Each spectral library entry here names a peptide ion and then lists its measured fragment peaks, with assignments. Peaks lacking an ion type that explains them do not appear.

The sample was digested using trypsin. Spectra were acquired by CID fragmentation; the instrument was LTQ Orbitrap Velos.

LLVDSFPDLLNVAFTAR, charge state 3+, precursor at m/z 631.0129
199.180 / 3 "a2"
227.174 / 4 "b2"
246.155 / 6 "y2"
326.243 / 3 "b3"
332.690 / 3 "y6^2"
347.203 / 17 "y3"
389.713 / 9 "y7^2"
446.254 / 4 "y8^2"
494.271 / 71 "y4"
547.297 / 3 "y5-H2O"
553.300 / 4 "internal PDLLN"
565.308 / 100 "y5"
608.836 / 20 "y11^2"
652.368 / 3 "internal PDLLNV"
657.359 / 4 "b6-H2O"
675.370 / 17 "b6"
682.369 / 6 "y12^2"
774.884 / 3 "y14-NH3^2"
778.419 / 26 "y7"
783.399 / 4 "y14^2"
832.934 / 14 "y15^2"
887.447 / 3 "b8"
888.457 / 3 "b8 M+1"
1000.534 / 12 "b9"
1113.620 / 8 "b10"
1227.662 / 10 "b11"
Estimated confidence: 99%

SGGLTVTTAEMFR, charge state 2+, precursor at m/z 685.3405
202.082 / 1 "b3"
287.171 / 8 "a4"
315.165 / 10 "b4"
322.186 / 13 "y2"
388.219 / 2 "a5"
398.202 / 11 "b5-H2O"
416.213 / 15 "b5"
453.226 / 18 "y3"
487.285 / 3 "a6"
497.271 / 51 "b6-H2O"
515.281 / 35 "b6"
582.268 / 29 "y4"
584.806 / 2 "y10^2"
598.317 / 10 "b7-H2O"
604.309 / 3 "y11-H2O^2"
613.317 / 3 "y11^2"
616.328 / 11 "b7"
653.305 / 24 "y5"
676.335 / 8 "precursor-H2O^2"
699.364 / 6 "b8-H2O"
717.375 / 7 "b8"
754.351 / 23 "y6"
770.402 / 9 "b9-H2O"
788.413 / 10 "b9"
855.400 / 100 "y7"
899.444 / 5 "b10-H2O"
917.454 / 9 "b10"
954.469 / 31 "y8"
1030.482 / 3 "b11-H2O"
1037.510 / 2 "y9-H2O"
1048.495 / 7 "b11"
1055.517 / 37 "y9"
1177.552 / 3 "b12-H2O"
1195.563 / 5 "b12"
Estimated confidence: 99%

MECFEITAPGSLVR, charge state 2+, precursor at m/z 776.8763
261.089 / 1 "b2"
364.099 / 2 "b3"
474.304 / 1 "y4"
511.168 / 1 "b4"
628.375 / 100 "y6"
640.208 / 8 "b5"
699.413 / 29 "y7"
753.292 / 21 "b6"
800.461 / 41 "y8"
836.331 / 5 "b7-H2O"
854.340 / 12 "b7"
897.386 / 2 "a8"
907.365 / 17 "b8-H2O"
913.543 / 15 "y9"
925.378 / 36 "b8"
1042.592 / 5 "y10"
1189.658 / 2 "y11"
1292.667 / 3 "y12"
1378.644 / 2 "b13"
Estimated confidence: 99%

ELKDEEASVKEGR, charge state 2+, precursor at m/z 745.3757
232.140 / 24 "y2"
353.218 / 11 "b3-H2O"
357.211 / 6 "internal LKD"
361.182 / 27 "y3"
371.228 / 7 "b3"
468.245 / 96 "b4-H2O"
486.258 / 31 "b4"
489.277 / 65 "y4"
560.266 / 37 "y10^2"
588.342 / 31 "y5"
597.282 / 18 "b5-H2O"
615.297 / 14 "b5"
624.314 / 85 "y11^2"
675.377 / 52 "y6"
680.856 / 52 "y12^2"
736.370 / 37 "precursor-H2O^2"
797.366 / 12 "b7-H2O"
815.375 / 7 "b7"
875.457 / 55 "y8"
983.465 / 16 "b9-H2O"
986.490 / 7 "y9-H2O"
1001.475 / 7 "b9"
1004.498 / 100 "y9"
1111.562 / 14 "b10-H2O"
1119.527 / 56 "y10"
1129.567 / 6 "b10"
1240.607 / 35 "b11-H2O"
1258.612 / 13 "b11"
Estimated confidence: 99%

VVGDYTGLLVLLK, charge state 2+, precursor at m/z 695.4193
260.197 / 5 "y2"
371.191 / 13 "b4"
373.280 / 20 "y3"
435.183 / 4 "internal VGDY"
472.348 / 22 "y4"
506.258 / 5 "a5"
534.255 / 17 "b5"
585.431 / 13 "y5"
587.346 / 9 "y11-H2O^2"
596.349 / 4 "y11^2"
617.291 / 8 "b6-H2O"
635.301 / 14 "b6"
645.887 / 14 "y12^2"
755.536 / 36 "y7"
805.405 / 7 "b8"
856.584 / 38 "y8"
900.485 / 3 "b9-H2O"
918.493 / 12 "b9"
1017.559 / 16 "b10"
1019.654 / 23 "y9"
1130.645 / 6 "b11"
1134.677 / 6 "y10"
1173.695 / 7 "y11-H2O"
1191.696 / 100 "y11"
1243.724 / 8 "b12"
Estimated confidence: 99%